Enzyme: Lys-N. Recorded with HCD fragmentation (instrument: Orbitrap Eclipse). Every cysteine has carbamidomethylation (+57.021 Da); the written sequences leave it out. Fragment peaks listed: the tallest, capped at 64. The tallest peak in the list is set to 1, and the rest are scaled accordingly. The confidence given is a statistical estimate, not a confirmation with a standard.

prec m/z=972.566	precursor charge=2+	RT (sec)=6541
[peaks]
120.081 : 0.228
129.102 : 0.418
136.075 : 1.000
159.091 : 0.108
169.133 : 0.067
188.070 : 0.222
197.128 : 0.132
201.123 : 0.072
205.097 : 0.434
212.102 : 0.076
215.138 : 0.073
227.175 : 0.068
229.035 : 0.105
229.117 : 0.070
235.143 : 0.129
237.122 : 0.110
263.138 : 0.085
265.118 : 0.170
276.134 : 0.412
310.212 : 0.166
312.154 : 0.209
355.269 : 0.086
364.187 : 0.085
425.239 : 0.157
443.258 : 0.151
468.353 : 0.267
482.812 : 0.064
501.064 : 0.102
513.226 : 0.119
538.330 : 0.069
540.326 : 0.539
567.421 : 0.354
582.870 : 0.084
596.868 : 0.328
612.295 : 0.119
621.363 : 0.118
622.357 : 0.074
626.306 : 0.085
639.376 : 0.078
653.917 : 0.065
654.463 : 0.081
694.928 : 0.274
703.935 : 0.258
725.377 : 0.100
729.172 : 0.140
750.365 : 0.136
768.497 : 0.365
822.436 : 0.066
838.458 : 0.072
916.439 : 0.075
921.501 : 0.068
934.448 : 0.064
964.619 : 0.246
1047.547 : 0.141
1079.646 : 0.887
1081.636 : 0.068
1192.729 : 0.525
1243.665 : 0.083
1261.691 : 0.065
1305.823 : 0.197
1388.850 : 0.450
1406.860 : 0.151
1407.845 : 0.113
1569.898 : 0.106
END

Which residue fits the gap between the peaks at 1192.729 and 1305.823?
The distance between the peaks is 113.094, which fits the residue mass of leucine or isoleucine (L/I), 113.084.

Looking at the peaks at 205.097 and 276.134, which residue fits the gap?
Measured gap 71.037 versus residue mass 71.037: a match to alanine (A).

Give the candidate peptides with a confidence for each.
1. KLLIVSNPVDILTYVAW [highly likely, 85%]
2. KLIIVSNPVDILTYVAW [less likely, 15%]
Mass alone cannot separate the I and L versions.

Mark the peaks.
136.075 -> immonium Y, 159.091 -> immonium W, 169.133 -> internal PV-CO, 197.128 -> internal PV, 201.123 -> internal DI-CO, 205.097 -> y_1+, 212.102 -> internal NP, 215.138 -> internal LT, 227.175 -> internal LL, 229.117 -> internal DI, 235.143 -> internal YV-CO, 237.122 -> internal TY-CO, 263.138 -> internal YV, 265.118 -> internal TY, 276.134 -> y_2+, 312.154 -> internal PVD, 355.269 -> b_3+, 364.187 -> internal TYV, 425.239 -> internal PVDI, 468.353 -> b_4+, 482.812 -> b_9++, 540.326 -> b_10++, 567.421 -> b_5+, 596.868 -> b_11++, 694.928 -> b_13-H2O++, 703.935 -> b_13++, 768.497 -> b_7+, 964.619 -> b_9+, 1079.646 -> b_10+, 1192.729 -> b_11+, 1305.823 -> b_12+, 1388.850 -> b_13-H2O+, 1406.860 -> b_13+

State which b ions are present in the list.
b3, b4, b5, b7, b9, b10, b11, b12 and b13.

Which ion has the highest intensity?
Ion immonium Y is the peak at m/z 136.075: the immonium ion of tyrosine.